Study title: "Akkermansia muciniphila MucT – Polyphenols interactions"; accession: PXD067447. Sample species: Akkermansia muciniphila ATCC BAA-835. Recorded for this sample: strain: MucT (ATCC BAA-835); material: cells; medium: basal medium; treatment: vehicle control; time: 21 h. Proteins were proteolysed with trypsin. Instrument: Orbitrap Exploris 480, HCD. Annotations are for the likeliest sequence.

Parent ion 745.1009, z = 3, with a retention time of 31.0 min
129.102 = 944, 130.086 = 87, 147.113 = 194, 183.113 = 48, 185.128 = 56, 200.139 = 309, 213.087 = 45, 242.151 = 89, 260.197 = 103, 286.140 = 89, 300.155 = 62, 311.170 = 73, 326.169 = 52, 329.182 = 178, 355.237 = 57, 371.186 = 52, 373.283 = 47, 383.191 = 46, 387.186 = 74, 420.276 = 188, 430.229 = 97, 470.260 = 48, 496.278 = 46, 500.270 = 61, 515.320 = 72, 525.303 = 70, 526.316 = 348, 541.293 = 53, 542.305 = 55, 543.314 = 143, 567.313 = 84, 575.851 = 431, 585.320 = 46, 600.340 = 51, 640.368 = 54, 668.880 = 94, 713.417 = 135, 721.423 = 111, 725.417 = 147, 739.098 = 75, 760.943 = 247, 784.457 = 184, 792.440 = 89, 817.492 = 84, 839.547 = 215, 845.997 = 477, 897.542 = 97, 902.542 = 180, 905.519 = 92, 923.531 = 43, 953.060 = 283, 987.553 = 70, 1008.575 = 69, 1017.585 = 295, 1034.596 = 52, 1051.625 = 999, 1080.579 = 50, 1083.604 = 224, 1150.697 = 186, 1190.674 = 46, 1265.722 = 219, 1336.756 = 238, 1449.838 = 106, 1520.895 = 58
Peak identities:
147.113 → y1 +K
260.197 → y2 +L
373.283 → y3 +L
839.547 → y7
420.276 → y7(2+)
1051.625 → y9 +PD
526.316 → y9(2+)
1150.697 → y10 +V
575.851 → y10(2+)
1265.722 → y11 +D
1336.756 → y12 +A
668.880 → y12(2+)
1449.838 → y13 +L
760.943 → y14(2+) +A
817.492 → y15(2+) +L
845.997 → y16(2+) +G
902.542 → y17(2+) +L
953.060 → y18(2+) +T
1017.585 → y19(2+) +E
721.423 → y20(3+) +K
200.139 → b2 +AK
329.182 → b3 +E
430.229 → b4 +T
543.314 → b5 +L
600.340 → b6 +G
713.417 → b7 +L
784.457 → b8 +A
897.542 → b9 +L
1083.604 → b11 +AD
542.305 → b11(2+)
640.368 → b13(2+) +VP
987.553 → b19(2+)
129.102 → y1-18
130.086 → y1-17
1034.596 → y9-17
1008.575 → y19-18(2+)
183.113 → b2-17
311.170 → b3-18
525.303 → b5-18
515.320 → a5
739.098 → precursor-18(3+)
185.128 → internal LA
213.087 → internal PD
242.151 → internal GLA
286.140 → internal ADV
300.155 → internal LAD
355.237 → internal LGLA
383.191 → internal ADVP
Putative peptide: AKETLGLALADVPDNRPVLLK, firm
Chemical formula: C100H173N27O30; Calculated monoisotopic mass: 2232.2842 Da; Precursor mass error: -1.5 ppm; Backbone bonds with an ion: 17 of 20; Precursor neutral mass: 2232.281 Da; Order taken from the database: N15-V18